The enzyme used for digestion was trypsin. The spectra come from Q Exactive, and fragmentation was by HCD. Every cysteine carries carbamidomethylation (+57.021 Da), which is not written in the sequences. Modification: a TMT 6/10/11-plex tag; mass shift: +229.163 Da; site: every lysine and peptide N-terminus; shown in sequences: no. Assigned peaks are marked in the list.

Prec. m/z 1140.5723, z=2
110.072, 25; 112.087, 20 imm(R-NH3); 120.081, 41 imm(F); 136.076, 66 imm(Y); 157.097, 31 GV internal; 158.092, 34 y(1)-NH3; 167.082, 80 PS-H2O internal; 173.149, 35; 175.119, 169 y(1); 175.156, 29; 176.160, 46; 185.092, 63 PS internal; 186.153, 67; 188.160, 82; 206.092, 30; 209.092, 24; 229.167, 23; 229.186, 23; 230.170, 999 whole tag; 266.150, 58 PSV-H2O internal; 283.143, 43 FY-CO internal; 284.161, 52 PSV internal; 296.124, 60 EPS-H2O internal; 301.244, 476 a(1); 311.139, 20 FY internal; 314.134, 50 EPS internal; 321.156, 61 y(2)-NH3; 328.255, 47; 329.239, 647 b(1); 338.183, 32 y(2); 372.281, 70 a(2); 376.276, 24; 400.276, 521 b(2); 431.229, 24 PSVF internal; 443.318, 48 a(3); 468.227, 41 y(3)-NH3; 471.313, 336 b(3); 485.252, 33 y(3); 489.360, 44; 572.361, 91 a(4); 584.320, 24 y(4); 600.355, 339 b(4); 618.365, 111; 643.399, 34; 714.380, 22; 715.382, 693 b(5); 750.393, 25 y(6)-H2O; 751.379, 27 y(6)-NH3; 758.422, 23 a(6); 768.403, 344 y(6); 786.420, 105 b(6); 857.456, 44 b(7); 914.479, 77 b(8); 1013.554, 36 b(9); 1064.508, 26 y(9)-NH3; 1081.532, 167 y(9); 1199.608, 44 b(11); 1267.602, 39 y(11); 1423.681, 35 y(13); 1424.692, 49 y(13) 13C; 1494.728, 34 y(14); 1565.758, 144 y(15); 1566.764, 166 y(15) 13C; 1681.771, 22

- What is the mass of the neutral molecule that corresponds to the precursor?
  2279.130 Da, calculated as (m/z − 1.00728) × 2.

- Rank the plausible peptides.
  VAAEN[Deamidated]AAGVGEPSEPSVFYR
ID confidence: confident, 99%

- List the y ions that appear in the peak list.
  y1, y2, y3, y4, y6, y9, y11, y13, y14 and y15.

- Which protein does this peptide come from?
  Titin (Ttn, A2ASS6), residues 26765 to 26784.

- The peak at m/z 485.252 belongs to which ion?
  mz=485.252; ion=y(3); description=the last 3 residues (FYR), charge 1+

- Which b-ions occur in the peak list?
  b1, b2, b3, b4, b5, b6, b7, b8, b9 and b11.